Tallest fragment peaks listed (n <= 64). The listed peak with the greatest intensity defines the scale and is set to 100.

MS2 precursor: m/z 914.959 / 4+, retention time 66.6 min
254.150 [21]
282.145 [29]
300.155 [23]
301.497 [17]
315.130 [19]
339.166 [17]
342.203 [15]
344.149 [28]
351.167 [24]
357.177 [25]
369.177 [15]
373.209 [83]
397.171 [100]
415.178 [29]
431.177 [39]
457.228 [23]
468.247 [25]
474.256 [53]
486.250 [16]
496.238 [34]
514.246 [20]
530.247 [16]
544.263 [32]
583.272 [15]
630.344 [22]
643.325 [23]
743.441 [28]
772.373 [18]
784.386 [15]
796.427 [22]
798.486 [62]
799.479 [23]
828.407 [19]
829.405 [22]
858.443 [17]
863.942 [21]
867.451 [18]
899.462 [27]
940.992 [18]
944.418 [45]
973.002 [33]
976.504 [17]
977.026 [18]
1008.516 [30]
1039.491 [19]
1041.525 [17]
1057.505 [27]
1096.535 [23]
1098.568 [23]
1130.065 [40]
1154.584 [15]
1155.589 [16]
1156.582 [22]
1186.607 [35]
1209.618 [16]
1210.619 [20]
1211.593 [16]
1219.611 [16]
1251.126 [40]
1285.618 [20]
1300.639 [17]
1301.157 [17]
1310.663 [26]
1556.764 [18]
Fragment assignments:
m/z 373.209: y3 +PEK
m/z 474.256: y4 +T
m/z 630.344: y6 +GV
m/z 743.441: y7 +L
m/z 858.443: y8 +D
m/z 1556.764: y14
m/z 863.942: y16²⁺ +AV
m/z 899.462: y17²⁺ +A
m/z 973.002: y18²⁺ +F
m/z 1008.516: y19²⁺ +A
m/z 1130.065: y21²⁺ +NE
m/z 1186.607: y22²⁺ +I
m/z 1251.126: y23²⁺ +E
m/z 1300.639: y24²⁺ +V
m/z 867.451: y24³⁺
m/z 300.155: b3 +EGL
m/z 415.178: b4 +D
m/z 514.246: b5 +V
m/z 829.405: b8 +SDL
m/z 944.418: b9 +D
m/z 1057.505: b10 +L
m/z 1156.582: b11 +V
m/z 1285.618: b12 +E
m/z 457.228: y4-NH3
m/z 940.992: y18-CH4SO²⁺
m/z 282.145: b3-H2O
m/z 397.171: b4-H2O
m/z 496.238: b5-H2O
m/z 583.272: b6-H2O
m/z 1039.491: b10-H2O
m/z 1219.611: parent³⁺
m/z 315.130: NEA internal
m/z 339.166: EIN-H2O internal
m/z 342.203: LDL internal
m/z 357.177: EIN internal
m/z 431.177: SDLD internal
Likeliest peptide: EGLDVSDLDLVEINEAFAAVAHQSM[+15.9949]KDLGVTPEK (confidence 99%)
PTMs: oxidation on M25; Chemical formula: C158H254N40O57S; Calculated mass: 3655.7927 Da; Bonds covered: 19 of 33; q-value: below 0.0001; Neutral mass: 3655.807 Da

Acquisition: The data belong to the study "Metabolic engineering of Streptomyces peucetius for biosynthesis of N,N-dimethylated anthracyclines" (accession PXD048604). Organism of origin: Streptomyces peucetius subsp. caesius. Proteolysis: trypsin. The peptide ions were fragmented by HCD; the mass spectrometer was Q Exactive HF.